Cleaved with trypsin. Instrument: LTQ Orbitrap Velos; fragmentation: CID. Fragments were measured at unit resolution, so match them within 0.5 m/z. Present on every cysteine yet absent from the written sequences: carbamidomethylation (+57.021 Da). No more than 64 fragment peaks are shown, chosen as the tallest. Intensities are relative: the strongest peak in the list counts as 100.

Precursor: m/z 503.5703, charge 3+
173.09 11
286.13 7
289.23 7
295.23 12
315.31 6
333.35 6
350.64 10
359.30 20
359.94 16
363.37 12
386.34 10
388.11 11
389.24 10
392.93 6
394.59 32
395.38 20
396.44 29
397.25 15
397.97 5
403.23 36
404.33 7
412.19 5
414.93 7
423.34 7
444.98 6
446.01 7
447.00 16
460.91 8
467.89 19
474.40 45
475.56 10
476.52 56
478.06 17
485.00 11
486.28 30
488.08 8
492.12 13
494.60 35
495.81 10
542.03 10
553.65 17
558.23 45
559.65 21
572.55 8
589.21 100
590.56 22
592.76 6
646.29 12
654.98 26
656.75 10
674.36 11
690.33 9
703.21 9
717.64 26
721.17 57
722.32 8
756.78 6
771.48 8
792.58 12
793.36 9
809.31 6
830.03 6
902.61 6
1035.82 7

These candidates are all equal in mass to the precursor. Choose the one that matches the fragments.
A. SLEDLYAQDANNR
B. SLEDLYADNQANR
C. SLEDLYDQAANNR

SLEDLYAQDANNR (A). b and y ions matched: 16 for A, 13 for B and 11 for C.

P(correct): 99%
What each peak is: 173.09: a2, 289.23: y2, 295.23: y5^2+, 359.30: y6^2+, 394.59: y7^2+, 403.23: y3, 404.33: y3 13C, 460.91: b8^2+, 474.40: y4, 475.56: y4 13C, 476.52: y8^2+, 553.65: b10^2+, 558.23: b5, 589.21: y5, 590.56: y10^2+, 654.98: y11^2+, 721.17: b6, 722.32: b6 13C, 792.58: b7